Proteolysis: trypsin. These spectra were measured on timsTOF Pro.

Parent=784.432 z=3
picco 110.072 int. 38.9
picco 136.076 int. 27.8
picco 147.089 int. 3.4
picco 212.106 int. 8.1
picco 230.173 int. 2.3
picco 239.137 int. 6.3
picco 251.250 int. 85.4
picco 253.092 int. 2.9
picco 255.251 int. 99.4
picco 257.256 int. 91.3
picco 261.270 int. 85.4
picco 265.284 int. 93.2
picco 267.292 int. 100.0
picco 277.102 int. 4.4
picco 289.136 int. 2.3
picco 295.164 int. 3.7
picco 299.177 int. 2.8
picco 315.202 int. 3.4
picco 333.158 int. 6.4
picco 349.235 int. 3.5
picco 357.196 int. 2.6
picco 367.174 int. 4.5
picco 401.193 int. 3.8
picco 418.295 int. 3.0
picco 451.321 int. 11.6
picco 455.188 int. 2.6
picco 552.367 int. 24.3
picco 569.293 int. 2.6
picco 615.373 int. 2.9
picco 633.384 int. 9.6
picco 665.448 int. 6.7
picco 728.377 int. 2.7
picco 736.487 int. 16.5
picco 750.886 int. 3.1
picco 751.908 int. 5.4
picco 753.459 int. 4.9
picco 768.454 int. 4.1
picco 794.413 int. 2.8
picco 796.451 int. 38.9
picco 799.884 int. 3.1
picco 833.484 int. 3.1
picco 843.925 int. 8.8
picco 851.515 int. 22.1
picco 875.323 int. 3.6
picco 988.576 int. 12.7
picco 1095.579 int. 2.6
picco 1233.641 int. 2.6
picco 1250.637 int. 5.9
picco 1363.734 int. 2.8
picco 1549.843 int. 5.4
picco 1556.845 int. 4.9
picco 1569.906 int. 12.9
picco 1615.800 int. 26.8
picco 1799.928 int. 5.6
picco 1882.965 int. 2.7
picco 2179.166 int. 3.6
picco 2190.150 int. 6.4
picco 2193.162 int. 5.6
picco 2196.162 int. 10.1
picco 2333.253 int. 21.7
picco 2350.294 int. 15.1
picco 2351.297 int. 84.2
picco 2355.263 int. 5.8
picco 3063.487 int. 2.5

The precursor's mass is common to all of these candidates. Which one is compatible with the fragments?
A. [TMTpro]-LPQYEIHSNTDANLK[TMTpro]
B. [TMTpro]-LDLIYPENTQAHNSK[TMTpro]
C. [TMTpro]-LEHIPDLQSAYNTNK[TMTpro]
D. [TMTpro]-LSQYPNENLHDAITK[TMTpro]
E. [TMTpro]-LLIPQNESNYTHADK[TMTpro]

Choice D ([TMTpro]-LSQYPNENLHDAITK[TMTpro]). b and y ions with a match: 2 for A, 3 for B, 2 for C, 15 for D and 2 for E.

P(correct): 0.99
Labelled peaks: 110.07 = imm(H), 136.08 = imm(Y), 418.30 = b1, 451.32 = y1, 455.19 = PNEN internal, 552.37 = y2, 615.37 = b3-H2O, 633.38 = b3, 665.45 = y3, 736.49 = y4, 750.89 = b10^2+, 768.45 = a4, 796.45 = b4, 799.88 = b11-NH3^2+, 843.93 = b12^2+, 851.52 = y5, 988.58 = y6, 1250.64 = b8, 1363.73 = b9, 1615.80 = b11, 1799.93 = b13, 1882.97 = b14-H2O, 2351.30 = p